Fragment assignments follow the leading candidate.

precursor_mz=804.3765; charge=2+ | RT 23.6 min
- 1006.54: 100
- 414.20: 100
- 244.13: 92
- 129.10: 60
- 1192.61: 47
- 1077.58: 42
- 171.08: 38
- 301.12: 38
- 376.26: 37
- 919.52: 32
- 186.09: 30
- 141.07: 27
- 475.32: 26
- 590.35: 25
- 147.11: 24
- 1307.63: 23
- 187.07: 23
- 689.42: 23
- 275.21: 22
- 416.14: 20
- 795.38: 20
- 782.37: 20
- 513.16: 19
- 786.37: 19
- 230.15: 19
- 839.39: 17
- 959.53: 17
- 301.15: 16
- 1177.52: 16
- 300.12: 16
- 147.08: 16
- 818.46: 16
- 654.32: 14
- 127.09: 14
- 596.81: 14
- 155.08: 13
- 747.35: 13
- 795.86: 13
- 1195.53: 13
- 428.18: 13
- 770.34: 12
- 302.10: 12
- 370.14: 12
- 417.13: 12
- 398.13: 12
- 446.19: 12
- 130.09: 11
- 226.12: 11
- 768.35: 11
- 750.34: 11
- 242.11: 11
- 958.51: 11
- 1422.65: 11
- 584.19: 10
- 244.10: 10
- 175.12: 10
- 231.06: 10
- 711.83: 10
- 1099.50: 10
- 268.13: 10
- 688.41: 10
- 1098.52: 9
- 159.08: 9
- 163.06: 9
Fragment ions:
129.10	y1-H2O+
1192.61	y11+
1077.58	y10+
301.12	b4+
376.26	y3+
186.09	b3+
475.32	y4+
590.35	y5+
147.11	y1+
1307.63	y12+
275.21	y2+
416.14	b5+
795.38	parent-H2O++
513.16	b6-H2O+
654.32	y12++
596.81	y11++
747.35	y14++
795.86	parent-NH3++
302.10	int(ADD)
398.13	b5-H2O+
130.09	y1-NH3+
1422.65	y13+
244.10	int(GAD)
711.83	y13++
First choice: GGADDN[Deamidated]GSTEIDVTKK
Confidence: 0.98
Modifications: deamidation on N6
Error: +3.9 ppm
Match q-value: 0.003
Order taken from the database: G7-I11

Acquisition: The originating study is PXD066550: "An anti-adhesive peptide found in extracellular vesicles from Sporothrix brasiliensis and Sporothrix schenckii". This sample is of Sporothrix sp. origin. Digestion of the proteins employed trypsin. Acquisition: HCD on Orbitrap Exploris 480.